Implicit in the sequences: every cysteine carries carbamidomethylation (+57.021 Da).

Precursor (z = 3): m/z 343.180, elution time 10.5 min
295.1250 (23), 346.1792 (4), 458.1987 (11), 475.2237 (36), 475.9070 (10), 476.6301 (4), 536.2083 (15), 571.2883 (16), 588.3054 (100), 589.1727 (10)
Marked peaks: 346.18 -> b(3) | 475.22 -> b(4) | 588.31 -> b(5)
Interpretation: VVM[+15.9949]EIQHR
Certainty: low
Observed mass: 1026.518 Da

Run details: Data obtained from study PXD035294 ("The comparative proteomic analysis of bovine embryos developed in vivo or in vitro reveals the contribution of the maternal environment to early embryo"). Organism: Bos taurus. Recorded for this sample: material: pool of 4 embryos; time: 4-6 cell stage. The enzyme used for digestion was trypsin. Acquired on timsTOF.